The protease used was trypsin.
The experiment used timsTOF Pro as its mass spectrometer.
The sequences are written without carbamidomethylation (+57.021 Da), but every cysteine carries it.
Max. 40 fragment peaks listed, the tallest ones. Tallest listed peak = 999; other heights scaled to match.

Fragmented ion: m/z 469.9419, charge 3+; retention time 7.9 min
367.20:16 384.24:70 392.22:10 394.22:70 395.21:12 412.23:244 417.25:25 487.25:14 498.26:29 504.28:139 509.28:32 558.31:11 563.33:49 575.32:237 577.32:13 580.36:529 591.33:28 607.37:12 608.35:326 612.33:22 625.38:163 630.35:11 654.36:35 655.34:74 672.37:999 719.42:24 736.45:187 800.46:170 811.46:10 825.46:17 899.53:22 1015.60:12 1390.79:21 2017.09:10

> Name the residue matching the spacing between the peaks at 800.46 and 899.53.
Between the peaks lies a gap of 99.07, matching valine (V), for which the residue mass is 99.07.

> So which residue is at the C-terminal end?
Arginine, written R.

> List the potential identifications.
RAPSPVKPASLER - very high, 99%

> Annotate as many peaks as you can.
m/z 384.24: a4
m/z 392.22: y7-NH3 2+
m/z 394.22: b4-H2O
m/z 395.21: b4-NH3
m/z 412.23: b4
m/z 417.25: y3
m/z 487.25: y4-NH3
m/z 504.28: y4
m/z 509.28: b5
m/z 575.32: y5
m/z 580.36: a6
m/z 608.35: b6
m/z 654.36: y6-H2O
m/z 655.34: y6-NH3
m/z 672.37: y6
m/z 719.42: b7-NH3
m/z 736.45: b7
m/z 800.46: y7
m/z 899.53: y8

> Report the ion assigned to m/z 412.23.
Peak m/z 412.23 -> b4: the first 4 residues (RAPS), charge 1+.

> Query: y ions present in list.
y3, y4, y5, y6, y7 and y8.